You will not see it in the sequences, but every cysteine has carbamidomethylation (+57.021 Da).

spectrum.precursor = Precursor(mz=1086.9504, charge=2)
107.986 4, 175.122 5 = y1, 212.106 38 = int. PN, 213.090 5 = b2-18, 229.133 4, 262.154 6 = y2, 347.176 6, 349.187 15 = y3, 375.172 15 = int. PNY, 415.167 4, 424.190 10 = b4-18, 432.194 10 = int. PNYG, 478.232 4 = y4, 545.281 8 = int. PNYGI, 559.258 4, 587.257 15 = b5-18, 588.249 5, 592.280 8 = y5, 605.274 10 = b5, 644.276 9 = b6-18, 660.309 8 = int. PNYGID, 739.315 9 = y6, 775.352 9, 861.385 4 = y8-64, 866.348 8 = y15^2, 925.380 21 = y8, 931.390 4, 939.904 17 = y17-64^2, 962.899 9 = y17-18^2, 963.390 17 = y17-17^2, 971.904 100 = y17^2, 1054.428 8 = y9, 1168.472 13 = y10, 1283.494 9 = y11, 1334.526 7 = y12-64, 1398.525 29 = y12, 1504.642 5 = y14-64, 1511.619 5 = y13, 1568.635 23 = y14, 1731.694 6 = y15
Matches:
1. ETPNYGIDDNEGEM[Oxidation]NESSR, high
Formula: C85H129N25O40S
Monoisotopic mass: 2171.8549 Da
Error: +14.4 ppm
Explained intensity: 92%
Protein match: DUF1510 domain-containing protein (BTBSAS_110038, A0A291KHM4)
Residues: 21-39

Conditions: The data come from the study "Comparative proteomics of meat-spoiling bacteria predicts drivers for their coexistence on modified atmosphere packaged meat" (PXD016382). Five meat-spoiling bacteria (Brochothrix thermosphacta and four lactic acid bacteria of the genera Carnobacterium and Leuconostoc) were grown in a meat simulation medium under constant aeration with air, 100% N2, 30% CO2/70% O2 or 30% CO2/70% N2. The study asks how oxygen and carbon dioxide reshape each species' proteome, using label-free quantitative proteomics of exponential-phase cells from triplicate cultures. The proteins had been digested by trypsin. Fragment spectra were generated by HCD and measured on Q Exactive HF-X.